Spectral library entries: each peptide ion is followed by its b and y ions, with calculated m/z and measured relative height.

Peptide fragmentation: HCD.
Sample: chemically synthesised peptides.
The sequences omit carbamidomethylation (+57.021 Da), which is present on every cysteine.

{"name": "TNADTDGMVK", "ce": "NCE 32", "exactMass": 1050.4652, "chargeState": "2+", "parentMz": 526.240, "peak_list": {"147.113": [28, "y1"], "216.098": [68, "b2"], "246.181": [18, "y2"], "287.135": [11, "b3"], "377.222": [6, "y3"], "402.162": [2, "b4"], "434.243": [33, "y4"], "549.270": [19, "y5"], "650.318": [66, "y6"], "765.345": [52, "y7"], "836.382": [100, "y8"], "950.425": [11, "y9"]}}

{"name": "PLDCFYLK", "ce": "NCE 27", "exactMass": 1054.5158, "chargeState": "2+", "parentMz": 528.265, "peak_list": {"147.113": [50, "y1"], "211.144": [56, "b2"], "260.197": [19, "y2"], "326.171": [22, "b3"], "423.260": [5, "y3"], "486.202": [5, "b4"], "570.329": [8, "y4"], "633.270": [8, "b5"], "730.359": [19, "y5"], "796.333": [17, "b6"], "845.386": [100, "y6"], "909.417": [10, "b7"], "958.470": [48, "y7"]}}

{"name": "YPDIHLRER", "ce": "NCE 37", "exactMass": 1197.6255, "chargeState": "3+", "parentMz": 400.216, "peak_list": {"175.119": [42, "y1"], "261.123": [1, "b2"], "287.177": [3, "y4 2+"], "304.162": [9, "y2"], "355.706": [33, "y5 2+"], "412.248": [100, "y6 2+"], "460.263": [4, "y3"], "469.762": [59, "y7 2+"], "518.288": [35, "y8 2+"], "573.347": [10, "y4"], "710.406": [5, "y5"], "823.490": [1, "y6"], "938.517": [1, "y7"]}}

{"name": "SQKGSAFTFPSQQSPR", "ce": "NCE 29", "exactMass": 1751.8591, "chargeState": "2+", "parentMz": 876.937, "peak_list": {"175.119": [6, "y1"], "216.098": [30, "b2"], "272.172": [8, "y2"], "344.193": [11, "b3"], "359.204": [9, "y3"], "401.214": [11, "b4"], "487.262": [8, "y4"], "488.246": [10, "b5"], "559.283": [14, "b6"], "615.321": [3, "y5"], "702.353": [6, "y6"], "706.352": [10, "b7"], "769.392": [74, "y14 2+"], "799.406": [100, "y7"], "807.400": [8, "b8"], "833.421": [4, "y15 2+"], "946.474": [48, "y8"], "954.468": [19, "b9"], "1047.522": [56, "y9"], "1194.590": [60, "y10"], "1265.627": [30, "y11"], "1266.611": [13, "b12"], "1352.659": [24, "y12"], "1409.681": [75, "y13"], "1537.776": [11, "y14"]}}

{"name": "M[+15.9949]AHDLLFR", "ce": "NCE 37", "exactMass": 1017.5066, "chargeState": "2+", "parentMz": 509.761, "peak_list": {"175.119": [48, "y1"], "322.187": [13, "y2"], "356.139": [3, "b3"], "400.724": [69, "y6 2+"], "435.271": [20, "y3"], "436.243": [10, "y7 2+"], "471.166": [6, "b4"], "548.355": [64, "y4"], "584.250": [3, "b5"], "663.382": [100, "y5"], "800.441": [29, "y6"], "871.478": [8, "y7"]}}

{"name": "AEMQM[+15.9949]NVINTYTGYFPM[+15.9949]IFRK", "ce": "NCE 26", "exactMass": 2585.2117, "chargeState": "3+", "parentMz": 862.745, "peak_list": {"147.113": [12, "y1"], "201.087": [53, "b2"], "332.127": [12, "b3"], "404.231": [25, "y6 2+"], "477.765": [12, "y7 2+"], "607.221": [8, "b5"], "638.331": [21, "y10 2+"], "719.863": [12, "y11 2+"], "770.387": [14, "y12 2+"], "807.455": [48, "y6"], "820.333": [13, "b7"], "827.408": [36, "y13 2+"], "883.950": [100, "y14 2+"], "933.485": [15, "y15 2+"], "954.523": [12, "y7"], "990.506": [45, "y16 2+"], "1064.024": [75, "y17 2+"], "1117.586": [9, "y8"], "1128.053": [19, "y18 2+"], "1174.608": [20, "y9"], "1193.573": [29, "y19 2+"], "1275.655": [17, "y10"], "1539.766": [11, "y12"]}}

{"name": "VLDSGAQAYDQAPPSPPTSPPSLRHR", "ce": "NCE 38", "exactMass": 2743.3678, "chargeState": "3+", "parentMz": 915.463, "peak_list": {"175.119": [71, "y1"], "213.160": [26, "b2"], "312.178": [18, "y2"], "431.754": [20, "y7 2+"], "475.270": [5, "y8 2+"], "525.794": [3, "y9 2+"], "574.320": [11, "y10 2+"], "622.847": [64, "y11 2+"], "666.363": [10, "y12 2+"], "671.336": [3, "b7"], "714.889": [22, "y13 2+"], "763.415": [100, "y14 2+"], "765.448": [4, "y6"], "798.934": [21, "y15 2+"], "862.501": [16, "y7"], "862.963": [68, "y16 2+"], "920.477": [10, "y17 2+"], "949.533": [5, "y8"], "1002.008": [16, "y18 2+"], "1037.527": [17, "y19 2+"], "1101.556": [10, "y20 2+"], "1137.075": [6, "y21 2+"], "1147.633": [7, "y10"], "1165.585": [11, "y22 2+"], "1209.101": [23, "y23 2+"], "1244.686": [11, "y11"], "1266.615": [22, "y24 2+"], "1428.771": [5, "y13"], "1525.823": [8, "y14"]}}

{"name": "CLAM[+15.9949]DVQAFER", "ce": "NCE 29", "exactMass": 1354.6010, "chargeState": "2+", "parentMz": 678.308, "peak_list": {"175.119": [16, "y1"], "274.122": [60, "b2"], "304.162": [11, "y2"], "345.159": [49, "b3"], "451.230": [16, "y3"], "492.194": [9, "b4"], "506.232": [5, "y8 2+"], "522.267": [30, "y4"], "541.750": [6, "y9 2+"], "598.292": [5, "y10 2+"], "607.221": [9, "b5"], "650.326": [52, "y5"], "706.290": [6, "b6"], "749.394": [32, "y6"], "834.348": [2, "b7"], "864.421": [65, "y7"], "1011.456": [46, "y8"], "1082.494": [100, "y9"], "1195.578": [3, "y10"]}}

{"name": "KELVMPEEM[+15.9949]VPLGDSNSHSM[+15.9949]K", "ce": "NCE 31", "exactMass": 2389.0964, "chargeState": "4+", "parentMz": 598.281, "peak_list": {"147.113": [5, "y1"], "258.145": [4, "b2"], "294.148": [3, "y2"], "371.229": [3, "b3"], "381.180": [4, "y3"], "396.849": [21, "y11 3+"], "403.677": [2, "y7 2+"], "414.220": [1, "b7 2+"], "429.871": [1, "y12 3+"], "461.190": [1, "y8 2+"], "470.297": [13, "b4"], "478.742": [3, "b8 2+"], "489.701": [10, "y9 2+"], "518.239": [2, "y4"], "546.243": [10, "y10 2+"], "552.259": [5, "b9 2+"], "594.769": [100, "y11 2+"], "597.263": [9, "y16 3+"], "601.338": [30, "b5"], "605.271": [3, "y5"], "644.304": [10, "y12 2+"], "698.391": [1, "b6"], "706.862": [1, "b12 2+"], "717.821": [2, "y13 2+"], "719.314": [2, "y6"], "806.346": [4, "y7"], "827.433": [7, "b7"], "846.864": [1, "y15 2+"], "895.390": [3, "y16 2+"], "921.373": [1, "y8"], "956.476": [9, "b8"], "978.395": [15, "y9"], "1091.479": [4, "y10"], "1103.511": [10, "b9"], "1188.531": [6, "y11"], "1202.580": [3, "b10"]}}

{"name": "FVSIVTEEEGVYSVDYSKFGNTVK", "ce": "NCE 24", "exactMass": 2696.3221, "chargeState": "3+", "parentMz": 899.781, "peak_list": {"147.113": [7, "y1"], "247.144": [40, "b2"], "334.176": [21, "b3"], "447.260": [11, "b4"], "754.375": [17, "y13 2+"], "832.420": [22, "y15 2+"], "896.941": [11, "y16 2+"], "961.463": [24, "y17 2+"], "1025.984": [36, "y18 2+"], "1076.508": [94, "y19 2+"], "1126.042": [78, "y20 2+"], "1158.579": [12, "y10"], "1182.584": [13, "y21 2+"], "1190.594": [8, "b11"], "1226.100": [72, "y22 2+"], "1226.581": [100, "b22 2+"], "1344.679": [8, "y12"]}}